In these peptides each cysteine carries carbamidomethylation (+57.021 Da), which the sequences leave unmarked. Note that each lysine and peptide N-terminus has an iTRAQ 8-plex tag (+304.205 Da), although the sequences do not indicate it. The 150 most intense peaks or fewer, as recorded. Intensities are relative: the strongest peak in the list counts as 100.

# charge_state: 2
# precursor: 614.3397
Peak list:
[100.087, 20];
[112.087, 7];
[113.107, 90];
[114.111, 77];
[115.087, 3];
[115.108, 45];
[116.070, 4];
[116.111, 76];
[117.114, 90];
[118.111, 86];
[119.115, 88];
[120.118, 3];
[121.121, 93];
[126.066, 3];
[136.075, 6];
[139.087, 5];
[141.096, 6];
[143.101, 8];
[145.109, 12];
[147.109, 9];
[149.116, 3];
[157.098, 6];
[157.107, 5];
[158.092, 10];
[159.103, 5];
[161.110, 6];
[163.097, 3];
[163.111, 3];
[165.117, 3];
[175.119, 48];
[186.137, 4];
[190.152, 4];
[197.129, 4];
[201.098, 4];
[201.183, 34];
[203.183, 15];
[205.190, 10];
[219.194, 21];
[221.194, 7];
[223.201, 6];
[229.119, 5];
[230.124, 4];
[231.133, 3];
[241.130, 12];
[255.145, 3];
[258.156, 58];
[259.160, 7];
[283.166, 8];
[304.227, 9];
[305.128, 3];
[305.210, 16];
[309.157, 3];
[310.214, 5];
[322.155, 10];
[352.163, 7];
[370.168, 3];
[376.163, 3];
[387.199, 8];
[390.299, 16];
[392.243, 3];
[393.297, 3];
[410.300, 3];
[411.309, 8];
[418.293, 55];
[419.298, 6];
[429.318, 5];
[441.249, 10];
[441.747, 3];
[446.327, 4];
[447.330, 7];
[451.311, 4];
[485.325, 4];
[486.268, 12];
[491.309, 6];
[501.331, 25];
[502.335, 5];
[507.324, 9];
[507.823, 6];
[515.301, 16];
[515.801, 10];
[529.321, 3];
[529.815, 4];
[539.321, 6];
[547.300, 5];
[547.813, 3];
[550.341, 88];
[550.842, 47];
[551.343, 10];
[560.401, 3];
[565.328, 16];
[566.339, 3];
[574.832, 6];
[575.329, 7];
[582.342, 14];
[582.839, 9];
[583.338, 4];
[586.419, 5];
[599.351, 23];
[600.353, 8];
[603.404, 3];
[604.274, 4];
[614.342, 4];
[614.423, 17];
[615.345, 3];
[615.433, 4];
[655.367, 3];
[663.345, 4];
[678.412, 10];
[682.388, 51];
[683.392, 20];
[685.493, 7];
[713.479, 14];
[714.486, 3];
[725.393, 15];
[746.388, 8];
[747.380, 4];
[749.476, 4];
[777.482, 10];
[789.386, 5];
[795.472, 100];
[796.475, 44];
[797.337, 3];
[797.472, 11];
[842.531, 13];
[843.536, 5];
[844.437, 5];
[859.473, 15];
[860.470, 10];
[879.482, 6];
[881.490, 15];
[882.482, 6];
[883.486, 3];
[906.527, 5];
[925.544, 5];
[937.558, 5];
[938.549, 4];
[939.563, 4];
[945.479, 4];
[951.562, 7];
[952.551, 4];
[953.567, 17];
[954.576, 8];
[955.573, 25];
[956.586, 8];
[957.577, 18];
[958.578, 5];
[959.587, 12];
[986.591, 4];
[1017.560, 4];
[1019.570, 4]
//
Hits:
#1 LM[+15.9949]LVEM[+15.9949]R, probability 0.99
Theoretical neutral mass: 1226.6670 Da
Precursor mass error: -1.7 ppm
Explained intensity: 50%
Bond coverage: 6 of 6
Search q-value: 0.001
From protein: RRM domain-containing protein (PTTT1_LOCUS4302, A0A8J9X176)
Neutral mass: 1226.665 Da
Annotation:
175.119,y1
322.155,y2
663.345,y5
418.293,b1
565.328,b2
678.412,b3
777.482,b4
906.527,b5
157.107,y1-H2O
158.092,y1-NH3
258.156,y2-CH4SO
305.128,y2-NH3
387.199,y3-CH4SO
486.268,y4-CH4SO
599.351,y5-CH4SO
746.388,y6-CH4SO
501.331,b2-CH4SO
713.479,b4-CH4SO
390.299,a1
582.342,prec-CH4SO²⁺
614.342,prec²⁺
112.087,imm. R-NH3
305.210,whole tag
113.107,reporter ion
114.111,reporter ion
115.108,reporter ion
116.111,reporter ion
117.114,reporter ion
118.111,reporter ion
119.115,reporter ion
120.118,reporter ion
121.121,reporter ion
259.160,y2-CH4SO 13C
419.298,b1 13C
502.335,b2-CH4SO 13C
582.839,prec-CH4SO²⁺ 13C
583.338,prec-CH4SO²⁺ 13C2
600.353,y5-CH4SO 13C
714.486,b4-CH4SO 13C

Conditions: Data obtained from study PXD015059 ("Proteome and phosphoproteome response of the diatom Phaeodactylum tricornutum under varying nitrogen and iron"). In terms of species, the sample is from Phaeodactylum tricornutum. Conditions of this sample: material: cells. Digestion enzyme: trypsin. Instrument | LTQ Orbitrap Velos.